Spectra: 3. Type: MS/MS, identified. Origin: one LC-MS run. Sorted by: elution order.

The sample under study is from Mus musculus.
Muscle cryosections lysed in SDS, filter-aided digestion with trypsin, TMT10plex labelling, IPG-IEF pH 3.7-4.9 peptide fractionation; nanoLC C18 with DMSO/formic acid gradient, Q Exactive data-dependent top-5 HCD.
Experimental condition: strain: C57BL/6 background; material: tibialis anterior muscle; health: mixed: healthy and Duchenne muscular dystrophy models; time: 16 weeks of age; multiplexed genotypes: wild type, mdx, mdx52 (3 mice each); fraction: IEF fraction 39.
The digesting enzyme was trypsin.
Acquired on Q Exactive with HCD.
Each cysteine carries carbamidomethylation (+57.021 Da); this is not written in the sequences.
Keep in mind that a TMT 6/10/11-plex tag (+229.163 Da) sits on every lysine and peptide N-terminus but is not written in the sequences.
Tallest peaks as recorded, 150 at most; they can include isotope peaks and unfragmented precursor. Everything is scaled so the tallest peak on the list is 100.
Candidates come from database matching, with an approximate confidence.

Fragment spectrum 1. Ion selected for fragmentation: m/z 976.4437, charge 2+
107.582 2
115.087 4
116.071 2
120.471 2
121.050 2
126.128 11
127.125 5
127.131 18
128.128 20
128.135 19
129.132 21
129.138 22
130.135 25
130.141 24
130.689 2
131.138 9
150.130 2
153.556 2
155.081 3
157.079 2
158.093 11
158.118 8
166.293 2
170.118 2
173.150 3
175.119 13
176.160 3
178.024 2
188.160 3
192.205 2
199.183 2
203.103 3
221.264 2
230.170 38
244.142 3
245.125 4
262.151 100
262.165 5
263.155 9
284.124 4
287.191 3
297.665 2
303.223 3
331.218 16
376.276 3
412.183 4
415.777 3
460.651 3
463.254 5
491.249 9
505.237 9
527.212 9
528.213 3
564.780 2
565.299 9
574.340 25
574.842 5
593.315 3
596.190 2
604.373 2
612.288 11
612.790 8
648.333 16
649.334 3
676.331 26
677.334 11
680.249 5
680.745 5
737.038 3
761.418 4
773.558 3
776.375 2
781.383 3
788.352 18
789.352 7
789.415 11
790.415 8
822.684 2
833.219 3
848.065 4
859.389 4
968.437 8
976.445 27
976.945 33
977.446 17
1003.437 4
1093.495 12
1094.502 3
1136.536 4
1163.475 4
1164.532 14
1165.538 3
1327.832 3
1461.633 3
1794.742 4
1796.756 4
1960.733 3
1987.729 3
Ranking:
- TCGQICSGAPGEQDSR - 0.99
Annotation:
- 126.128: reporter
- 127.125: reporter
- 127.131: reporter
- 128.128: reporter
- 128.135: reporter
- 129.132: reporter
- 129.138: reporter
- 130.135: reporter
- 130.141: reporter
- 131.138: reporter
- 155.081: int. PG
- 158.093: y1-17
- 175.119: y1
- 230.170: whole tag
- 244.142: y2-18
- 245.125: y2-17
- 262.151: y2
- 263.155: y2 isotope
- 284.124: int. PGE
- 303.223: a1
- 331.218: b1
- 412.183: int. PGEQ
- 463.254: a2
- 491.249: b2
- 505.237: y4
- 527.212: int. PGEQD
- 528.213: int. PGEQD isotope
- 648.333: a4
- 649.334: a4 isotope
- 676.331: b4
- 677.334: b4 isotope
- 761.418: a5
- 788.352: y7
- 789.352: y7 isotope
- 789.415: b5
- 790.415: b5 isotope
- 859.389: y8
- 976.445: p^2
- 976.945: p^2 isotope
- 977.446: p^2 2nd isotope
- 1003.437: y10
- 1093.495: b8
- 1094.502: b8 isotope
- 1136.536: a9
- 1163.475: y11
- 1164.532: b9
- 1165.538: b9 isotope
- 1461.633: y14

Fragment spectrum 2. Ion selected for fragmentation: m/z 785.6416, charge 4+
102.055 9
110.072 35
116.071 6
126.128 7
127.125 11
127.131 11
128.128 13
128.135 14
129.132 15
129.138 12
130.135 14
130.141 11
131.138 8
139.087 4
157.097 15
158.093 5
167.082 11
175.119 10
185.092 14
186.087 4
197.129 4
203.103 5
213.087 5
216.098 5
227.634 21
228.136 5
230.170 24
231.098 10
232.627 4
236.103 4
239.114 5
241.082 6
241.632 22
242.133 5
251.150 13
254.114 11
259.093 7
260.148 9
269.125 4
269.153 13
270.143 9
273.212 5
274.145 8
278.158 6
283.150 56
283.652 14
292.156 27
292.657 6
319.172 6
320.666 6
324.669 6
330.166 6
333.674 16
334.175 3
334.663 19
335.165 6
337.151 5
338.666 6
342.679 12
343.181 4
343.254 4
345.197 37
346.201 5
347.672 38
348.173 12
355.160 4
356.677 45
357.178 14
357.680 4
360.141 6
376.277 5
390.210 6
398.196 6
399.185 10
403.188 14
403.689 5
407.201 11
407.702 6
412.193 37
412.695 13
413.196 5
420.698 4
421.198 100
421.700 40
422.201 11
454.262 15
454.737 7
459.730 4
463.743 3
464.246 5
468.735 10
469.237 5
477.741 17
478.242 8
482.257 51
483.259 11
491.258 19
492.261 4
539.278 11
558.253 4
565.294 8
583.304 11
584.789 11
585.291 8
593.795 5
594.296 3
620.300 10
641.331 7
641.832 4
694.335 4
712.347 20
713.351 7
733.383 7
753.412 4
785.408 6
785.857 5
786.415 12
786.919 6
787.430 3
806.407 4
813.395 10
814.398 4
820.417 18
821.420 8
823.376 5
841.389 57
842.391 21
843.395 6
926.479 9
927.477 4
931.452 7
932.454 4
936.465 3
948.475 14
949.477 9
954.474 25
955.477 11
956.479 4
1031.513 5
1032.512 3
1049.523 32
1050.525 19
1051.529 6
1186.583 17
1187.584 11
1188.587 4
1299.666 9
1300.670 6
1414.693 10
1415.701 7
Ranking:
- DHTEELPSSTNATLDLHTQSLETAGSR - 0.99
Annotation:
- 102.055: imm(E)
- 110.072: imm(H)
- 126.128: reporter
- 127.125: reporter
- 127.131: reporter
- 128.128: reporter
- 128.135: reporter
- 129.132: reporter
- 129.138: reporter
- 130.135: reporter
- 130.141: reporter
- 131.138: reporter
- 157.097: int. PS-28
- 158.093: y1-17
- 167.082: int. PS-18
- 175.119: y1
- 185.092: int. PS
- 186.087: int. NA
- 203.103: int. TE-28
- 213.087: int. TE-18
- 216.098: int. TN
- 230.170: whole tag
- 231.098: int. TE
- 232.627: b2-18^2
- 239.114: int. HT
- 241.082: int. EE-18
- 241.632: b2^2
- 242.133: b2^2 isotope
- 251.150: int. LH
- 259.093: int. EE
- 283.150: b3-18^2
- 283.652: b3-18^2 isotope
- 292.156: b3^2
- 292.657: b3^2 isotope
- 319.172: y3
- 330.166: int. TLD
- 345.197: b1
- 346.201: b1 isotope
- 347.672: b4-18^2
- 348.173: b4-18^2 isotope
- 356.677: b4^2
- 357.178: b4^2 isotope
- 357.680: b4^2 2nd isotope
- 360.141: int. TEE
- 390.210: y4
- 412.193: b5-18^2
- 412.695: b5-18^2 isotope
- 413.196: b5-18^2 2nd isotope
- 421.198: b5^2
- 421.700: b5^2 isotope
- 422.201: b5^2 2nd isotope
- 454.262: a2
- 464.246: b2-18
- 468.735: b6-18^2
- 469.237: b6-18^2 isotope
- 477.741: b6^2
- 478.242: b6^2 isotope
- 482.257: b2
- 483.259: b2 isotope
- 491.258: y5
- 492.261: y5 isotope
- 558.253: int. PSSTNA
- 565.294: b3-18
- 583.304: b3
- 584.789: y11-18^2
- 585.291: y11-18^2 isotope
- 593.795: y11^2
- 594.296: y11^2 isotope
- 620.300: y6
- 641.331: y12-18^2
- 641.832: y12-18^2 isotope
- 694.335: b4-18
- 712.347: b4
- 713.351: b4 isotope
- 733.383: y7
- 806.407: y15-17^2
- 813.395: a5
- 814.398: a5 isotope
- 820.417: y8
- 821.420: y8 isotope
- 823.376: b5-18
- 841.389: b5
- 842.391: b5 isotope
- 843.395: b5 2nd isotope
- 926.479: a6
- 927.477: a6 isotope
- 931.452: y9-17
- 932.454: y9-17 isotope
- 936.465: b6-18
- 948.475: y9
- 949.477: y9 isotope
- 954.474: b6
- 955.477: b6 isotope
- 956.479: b6 2nd isotope
- 1031.513: y10-18
- 1032.512: y10-18 isotope
- 1049.523: y10
- 1050.525: y10 isotope
- 1051.529: y10 2nd isotope
- 1186.583: y11
- 1187.584: y11 isotope
- 1188.587: y11 2nd isotope
- 1299.666: y12
- 1300.670: y12 isotope
- 1414.693: y13
- 1415.701: y13 isotope

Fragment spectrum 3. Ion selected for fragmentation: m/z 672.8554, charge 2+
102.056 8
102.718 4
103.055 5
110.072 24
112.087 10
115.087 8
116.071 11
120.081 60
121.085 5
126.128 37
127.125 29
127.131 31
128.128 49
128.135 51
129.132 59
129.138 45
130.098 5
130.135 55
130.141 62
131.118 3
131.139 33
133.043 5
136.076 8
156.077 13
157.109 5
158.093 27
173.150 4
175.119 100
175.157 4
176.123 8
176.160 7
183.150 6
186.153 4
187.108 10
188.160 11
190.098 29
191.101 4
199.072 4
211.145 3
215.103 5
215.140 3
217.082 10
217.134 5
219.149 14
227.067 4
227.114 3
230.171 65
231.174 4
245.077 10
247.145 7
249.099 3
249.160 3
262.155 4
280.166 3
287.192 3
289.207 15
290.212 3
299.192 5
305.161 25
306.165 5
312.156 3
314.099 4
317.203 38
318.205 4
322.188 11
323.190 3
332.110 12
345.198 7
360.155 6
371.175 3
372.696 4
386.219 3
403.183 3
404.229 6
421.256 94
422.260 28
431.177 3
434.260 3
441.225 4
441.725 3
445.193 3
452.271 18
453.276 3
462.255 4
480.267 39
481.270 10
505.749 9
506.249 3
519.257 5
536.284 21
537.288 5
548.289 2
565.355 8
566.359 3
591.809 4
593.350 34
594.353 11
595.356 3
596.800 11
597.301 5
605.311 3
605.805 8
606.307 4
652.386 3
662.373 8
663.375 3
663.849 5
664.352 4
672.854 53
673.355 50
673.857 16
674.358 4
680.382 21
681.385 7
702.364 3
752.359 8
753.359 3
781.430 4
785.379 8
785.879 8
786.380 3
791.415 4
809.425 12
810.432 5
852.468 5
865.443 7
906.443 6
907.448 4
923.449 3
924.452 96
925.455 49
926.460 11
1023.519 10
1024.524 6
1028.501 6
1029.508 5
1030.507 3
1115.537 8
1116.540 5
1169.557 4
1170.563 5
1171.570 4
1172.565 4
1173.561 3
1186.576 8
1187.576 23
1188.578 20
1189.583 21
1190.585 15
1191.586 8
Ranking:
- SYLSEDVFR - 0.99
Annotation:
- 102.056: imm(E)
- 112.087: imm(R-17)
- 120.081: imm(F)
- 121.085: imm(F) isotope
- 126.128: reporter
- 127.125: reporter
- 127.131: reporter
- 128.128: reporter
- 128.135: reporter
- 129.132: reporter
- 129.138: reporter
- 130.135: reporter
- 130.141: reporter
- 131.139: reporter
- 136.076: imm(Y)
- 157.109: y1-18
- 158.093: y1-17
- 175.119: y1
- 176.123: y1 isotope
- 187.108: int. DV-28
- 199.072: int. SE-18
- 215.103: int. DV
- 217.082: int. SE
- 219.149: int. VF-28
- 227.067: int. ED-18
- 230.171: whole tag
- 231.174: whole tag isotope
- 245.077: int. ED
- 247.145: int. VF
- 289.207: a1
- 290.212: a1 isotope
- 305.161: y2-17
- 306.165: y2-17 isotope
- 314.099: int. SED-18
- 317.203: b1
- 318.205: b1 isotope
- 322.188: y2
- 323.190: y2 isotope
- 332.110: int. SED
- 404.229: y3-17
- 421.256: y3
- 422.260: y3 isotope
- 431.177: int. SEDV
- 445.193: int. LSED
- 452.271: a2
- 453.276: a2 isotope
- 462.255: b2-18
- 480.267: b2
- 481.270: b2 isotope
- 505.749: y8-18^2
- 506.249: y8-18^2 isotope
- 519.257: y4-17
- 536.284: y4
- 537.288: y4 isotope
- 565.355: a3
- 566.359: a3 isotope
- 593.350: b3
- 594.353: b3 isotope
- 595.356: b3 2nd isotope
- 652.386: a4
- 662.373: b4-18
- 663.375: b4-18 isotope
- 663.849: p-18^2
- 664.352: p-18^2 isotope
- 672.854: p^2
- 673.355: p^2 isotope
- 673.857: p^2 2nd isotope
- 674.358: p^2 3rd isotope
- 680.382: b4
- 681.385: b4 isotope
- 752.359: y6
- 753.359: y6 isotope
- 781.430: a5
- 791.415: b5-18
- 809.425: b5
- 810.432: b5 isotope
- 865.443: y7
- 906.443: b6-18
- 907.448: b6-18 isotope
- 924.452: b6
- 925.455: b6 isotope
- 926.460: b6 2nd isotope
- 1023.519: b7
- 1024.524: b7 isotope
- 1028.501: y8
- 1029.508: y8 isotope
- 1030.507: y8 2nd isotope